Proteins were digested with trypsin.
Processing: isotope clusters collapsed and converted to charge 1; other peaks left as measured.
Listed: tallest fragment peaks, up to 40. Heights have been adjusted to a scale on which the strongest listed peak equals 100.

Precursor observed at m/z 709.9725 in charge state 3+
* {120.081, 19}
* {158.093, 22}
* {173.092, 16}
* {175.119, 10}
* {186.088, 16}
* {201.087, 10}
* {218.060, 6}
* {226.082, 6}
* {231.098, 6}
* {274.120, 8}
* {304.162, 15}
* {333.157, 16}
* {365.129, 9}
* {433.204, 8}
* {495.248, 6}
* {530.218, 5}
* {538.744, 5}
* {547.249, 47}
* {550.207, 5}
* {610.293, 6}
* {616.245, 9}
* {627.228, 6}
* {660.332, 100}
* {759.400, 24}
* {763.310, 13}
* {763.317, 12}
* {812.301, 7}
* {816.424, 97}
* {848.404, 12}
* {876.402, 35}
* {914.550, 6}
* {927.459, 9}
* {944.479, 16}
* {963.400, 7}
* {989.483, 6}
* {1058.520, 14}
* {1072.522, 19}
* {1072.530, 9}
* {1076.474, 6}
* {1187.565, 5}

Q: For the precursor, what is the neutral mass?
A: 2126.896 Da, where the mass equals 3 times (m/z − 1.00728).

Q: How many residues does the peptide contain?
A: 18 residues in total.

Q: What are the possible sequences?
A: NAFGC(+57.02)FDEENQGVINEER
ID confidence: 0.99

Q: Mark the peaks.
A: 120.081 [F immonium], 158.093 [a2], 175.119 [y1], 186.088 [b2], 218.060 [internal GC(+57.02)], 304.162 [y2], 333.157 [b3], 365.129 [internal FGC(+57.02)], 433.204 [y3], 530.218 [y4-NH3], 547.249 [y4], 550.207 [b5], 660.332 [y5], 759.400 [y6], 812.301 [b7], 816.424 [y7], 927.459 [y8-NH3], 944.479 [y8], 963.400 [y16-NH3^2+], 1058.520 [y9], 1187.565 [y10]

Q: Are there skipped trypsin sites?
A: It has none.